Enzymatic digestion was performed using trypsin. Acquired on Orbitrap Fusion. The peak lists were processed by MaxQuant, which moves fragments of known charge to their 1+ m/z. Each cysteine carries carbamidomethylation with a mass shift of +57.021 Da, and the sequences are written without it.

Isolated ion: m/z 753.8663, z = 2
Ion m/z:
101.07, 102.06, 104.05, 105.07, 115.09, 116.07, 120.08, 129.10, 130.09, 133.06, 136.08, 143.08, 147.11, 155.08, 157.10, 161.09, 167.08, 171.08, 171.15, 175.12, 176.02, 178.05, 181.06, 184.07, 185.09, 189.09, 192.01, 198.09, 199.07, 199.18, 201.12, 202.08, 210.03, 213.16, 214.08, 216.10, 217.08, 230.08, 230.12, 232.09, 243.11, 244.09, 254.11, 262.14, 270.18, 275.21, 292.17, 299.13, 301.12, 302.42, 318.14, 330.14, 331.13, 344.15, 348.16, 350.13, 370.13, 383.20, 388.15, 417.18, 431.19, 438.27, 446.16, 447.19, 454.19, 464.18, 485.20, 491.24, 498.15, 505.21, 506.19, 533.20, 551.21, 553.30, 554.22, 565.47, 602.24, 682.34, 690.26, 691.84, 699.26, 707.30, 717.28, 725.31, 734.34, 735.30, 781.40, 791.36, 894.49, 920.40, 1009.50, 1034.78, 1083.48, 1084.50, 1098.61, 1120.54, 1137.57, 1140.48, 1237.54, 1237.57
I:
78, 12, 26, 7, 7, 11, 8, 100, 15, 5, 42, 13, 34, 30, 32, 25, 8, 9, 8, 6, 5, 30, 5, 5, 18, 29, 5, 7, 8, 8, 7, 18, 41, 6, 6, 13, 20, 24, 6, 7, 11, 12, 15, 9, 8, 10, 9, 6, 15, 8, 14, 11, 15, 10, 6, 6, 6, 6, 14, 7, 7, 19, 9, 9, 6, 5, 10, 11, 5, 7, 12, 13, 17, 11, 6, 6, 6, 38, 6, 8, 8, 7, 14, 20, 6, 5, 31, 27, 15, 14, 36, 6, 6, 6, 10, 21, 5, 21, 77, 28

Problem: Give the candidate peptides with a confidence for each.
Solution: GVLPGYEGGWTQDK (firm)

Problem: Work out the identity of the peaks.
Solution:
* 101.07 = imm Q
* 102.06 = imm E
* 129.10 = a_2
* 130.09 = y_1-NH3
* 136.08 = imm Y
* 147.11 = y_1
* 157.10 = b_2
* 244.09 = int(EGG)
* 262.14 = y_2
* 270.18 = b_3
* 318.14 = int(PGY)
* 350.13 = int(GYE)
* 447.19 = int(PGYE)
* 491.24 = y_4
* 734.34 = y_6
* 791.36 = y_7
* 920.40 = y_8
* 1083.48 = y_9
* 1140.48 = y_10
* 1237.54 = y_11

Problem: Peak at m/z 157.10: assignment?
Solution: The ion b_2 accounts for m/z 157.10: the first 2 residues (GV), charge 1+.